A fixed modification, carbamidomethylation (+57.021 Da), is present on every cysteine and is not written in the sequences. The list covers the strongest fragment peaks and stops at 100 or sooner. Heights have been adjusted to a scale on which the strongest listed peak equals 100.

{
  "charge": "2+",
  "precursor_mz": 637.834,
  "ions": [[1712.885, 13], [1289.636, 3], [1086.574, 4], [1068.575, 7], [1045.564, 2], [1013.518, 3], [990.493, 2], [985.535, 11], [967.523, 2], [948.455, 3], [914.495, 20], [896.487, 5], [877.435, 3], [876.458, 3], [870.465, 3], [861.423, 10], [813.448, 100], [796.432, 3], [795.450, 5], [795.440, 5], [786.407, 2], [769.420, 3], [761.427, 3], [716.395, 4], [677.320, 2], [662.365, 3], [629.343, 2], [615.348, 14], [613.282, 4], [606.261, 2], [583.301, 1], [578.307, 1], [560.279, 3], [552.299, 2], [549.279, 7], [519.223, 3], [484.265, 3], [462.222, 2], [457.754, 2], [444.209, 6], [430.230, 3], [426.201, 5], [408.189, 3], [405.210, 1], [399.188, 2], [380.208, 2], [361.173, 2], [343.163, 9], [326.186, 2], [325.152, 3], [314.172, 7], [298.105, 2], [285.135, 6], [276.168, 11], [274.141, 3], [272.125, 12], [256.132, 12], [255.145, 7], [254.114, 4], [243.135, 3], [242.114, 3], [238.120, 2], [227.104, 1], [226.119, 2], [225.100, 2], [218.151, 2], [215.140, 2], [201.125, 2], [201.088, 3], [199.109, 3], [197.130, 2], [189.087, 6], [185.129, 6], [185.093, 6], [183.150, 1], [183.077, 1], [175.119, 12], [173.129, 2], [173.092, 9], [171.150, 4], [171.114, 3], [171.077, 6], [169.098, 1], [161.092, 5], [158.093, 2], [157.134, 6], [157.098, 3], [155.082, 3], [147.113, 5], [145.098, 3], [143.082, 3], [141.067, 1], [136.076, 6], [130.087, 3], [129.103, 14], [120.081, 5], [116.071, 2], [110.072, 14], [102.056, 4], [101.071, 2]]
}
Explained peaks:
mz,ion
102.056,imm E
145.098,internal TA-CO
155.082,internal TA-H2O
158.093,y1-NH3
161.092,a2
171.077,b2-H2O
171.114,internal TP-CO
173.092,internal TA
175.119,y1
189.087,b2
199.109,internal TP
215.140,internal LE-CO
243.135,internal LE
256.132,internal TAT-H2O
272.125,b3-H2O
274.141,internal TAT
276.168,y2
343.163,b4-H2O
361.173,b4
405.210,y3
444.209,b5-H2O
457.754,y8^2
462.222,b5
484.265,y9-H2O^2
578.307,y11-H2O^2
615.348,y5
716.395,y6
795.440,y7-H2O
813.448,y7
870.465,b9
896.487,y8-H2O
914.495,y8
967.523,y9-H2O
985.535,y9
1068.575,y10-H2O
1086.574,y10
Potential peptides:
1) TSTATPTPLETR | 99%
Calculated monoisotopic mass: 1273.6514 Da
Cleavages seen: 9 of 11
Protein match: Phospholipid-transporting ATPase, putative (Tb11.52.0018, Q382N5)
Protein positions: 306-317
Species: Trypanosoma brucei
Observed mass: 1273.653 Da

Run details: The origin of the sample is Trypanosoma brucei. Sample details: material: cells; time: bloodstream form. Proteins were subjected to digestion with trypsin. The data come from Q Exactive. Charge deconvolution was applied to those fragments whose charge was readable.